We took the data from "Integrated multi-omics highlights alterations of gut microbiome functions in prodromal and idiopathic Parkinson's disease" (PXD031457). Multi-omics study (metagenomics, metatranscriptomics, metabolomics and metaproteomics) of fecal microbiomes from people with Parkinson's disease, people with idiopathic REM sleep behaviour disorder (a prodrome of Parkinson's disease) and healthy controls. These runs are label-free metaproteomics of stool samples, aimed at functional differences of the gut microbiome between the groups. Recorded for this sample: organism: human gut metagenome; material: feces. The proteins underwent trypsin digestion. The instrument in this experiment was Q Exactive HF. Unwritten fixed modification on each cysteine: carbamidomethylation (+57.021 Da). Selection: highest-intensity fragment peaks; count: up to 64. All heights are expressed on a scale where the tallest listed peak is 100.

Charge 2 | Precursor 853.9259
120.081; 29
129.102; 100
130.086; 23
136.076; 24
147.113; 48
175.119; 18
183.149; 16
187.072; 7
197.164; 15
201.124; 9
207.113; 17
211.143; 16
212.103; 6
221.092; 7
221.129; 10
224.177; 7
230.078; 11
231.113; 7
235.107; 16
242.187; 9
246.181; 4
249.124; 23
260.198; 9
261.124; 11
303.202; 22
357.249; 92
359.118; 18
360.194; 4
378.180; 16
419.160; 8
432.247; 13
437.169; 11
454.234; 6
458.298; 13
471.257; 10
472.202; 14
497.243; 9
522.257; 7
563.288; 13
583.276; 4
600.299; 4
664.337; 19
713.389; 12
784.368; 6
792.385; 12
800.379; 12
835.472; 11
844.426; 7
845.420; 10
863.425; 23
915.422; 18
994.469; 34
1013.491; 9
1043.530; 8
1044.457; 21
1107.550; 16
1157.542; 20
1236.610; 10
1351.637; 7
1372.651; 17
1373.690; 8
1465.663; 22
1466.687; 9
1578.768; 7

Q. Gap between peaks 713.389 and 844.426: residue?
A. They sit 131.037 apart, and that matches methionine (M) (residue mass 131.040).

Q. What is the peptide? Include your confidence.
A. KINDEIMAQTMEGVK (near certain, 99%)

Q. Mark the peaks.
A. 129.102 y1-H2O+, 147.113 y1+, 994.469 y9+, 863.425 y8+, 130.086 y1-NH3+, 1465.663 y13+, 303.202 y3+, 664.337 y6+, 359.118 internal NDE, 1107.550 y10+, 472.202 internal INDE, 432.247 y4+, 563.288 y5+, 792.385 y7+, 713.389 b6+, 471.257 b4+, 1236.610 y11+, 845.420 prec-NH3++, 242.187 b2+, 419.160 internal TMEG, 1043.530 b9+, 1578.768 y14+, 224.177 b2-H2O+, 522.257 b9++, 1351.637 y12+, 844.426 b7+, 454.234 b4-NH3+, 246.181 y2+, 600.299 b5+, 583.276 b5-NH3+

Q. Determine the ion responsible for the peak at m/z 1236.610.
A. The ion y11+ accounts for m/z 1236.610: the last 11 residues (EIMAQTMEGVK), charge 1+.

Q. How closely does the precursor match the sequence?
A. Error in ppm: -0.4 (calculated m/z 853.9262).

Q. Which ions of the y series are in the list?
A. y1, y2, y3, y4, y5, y6, y7, y8, y9, y10, y11, y12, y13 and y14.

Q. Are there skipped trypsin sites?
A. n = 1; after K1.